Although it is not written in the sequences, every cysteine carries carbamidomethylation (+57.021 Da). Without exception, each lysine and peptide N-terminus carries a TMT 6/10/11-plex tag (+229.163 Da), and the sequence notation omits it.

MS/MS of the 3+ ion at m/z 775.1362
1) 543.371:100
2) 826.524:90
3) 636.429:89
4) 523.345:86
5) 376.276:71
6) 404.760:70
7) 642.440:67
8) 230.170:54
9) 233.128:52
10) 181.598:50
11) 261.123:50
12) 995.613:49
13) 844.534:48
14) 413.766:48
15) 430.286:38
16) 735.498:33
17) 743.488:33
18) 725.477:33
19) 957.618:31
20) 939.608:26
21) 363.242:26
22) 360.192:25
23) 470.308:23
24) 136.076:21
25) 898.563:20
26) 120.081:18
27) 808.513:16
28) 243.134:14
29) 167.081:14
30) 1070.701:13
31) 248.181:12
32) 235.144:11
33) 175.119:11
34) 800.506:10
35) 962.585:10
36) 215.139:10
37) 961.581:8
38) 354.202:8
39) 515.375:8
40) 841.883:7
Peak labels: 376.276 (y_1 +K), 523.345 (y_2 +F), 636.429 (y_3 +L), 735.498 (y_4 +V), 898.563 (y_5 +Y), 995.613 (y_6 +P), 430.286 (b_2 +SL), 543.371 (b_3 +I), 642.440 (b_4 +V), 743.488 (b_5 +T), 844.534 (b_6 +T), 957.618 (b_7 +I), 1070.701 (b_8 +L), 725.477 (b_5-H2O), 826.524 (b_6-H2O), 939.608 (b_7-H2O), 515.375 (a_3), 215.139 (TI internal), 233.128 (PY-CO internal), 243.134 (LE internal), 261.123 (PY internal), 360.192 (PYV internal), 120.081 (Imm-F), 136.076 (Imm-Y), 230.170 (tag ion)
Candidate: SLIVTTILEEPYVLFK - firm, 99%
Elemental formula: C106[13C]8H185N19[15N]2O29 | Monoisotopic mass: 2322.3856 Da | Bond coverage: 13 of 15

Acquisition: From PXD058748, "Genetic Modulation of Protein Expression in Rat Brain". Taxon: Rattus norvegicus. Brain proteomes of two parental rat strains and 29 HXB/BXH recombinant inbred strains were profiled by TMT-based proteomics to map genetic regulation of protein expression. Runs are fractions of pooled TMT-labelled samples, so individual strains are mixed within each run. Sample conditions: material: whole brain. Proteolysis: trypsin. Mass spectrometer Orbitrap Fusion, fragmentation HCD.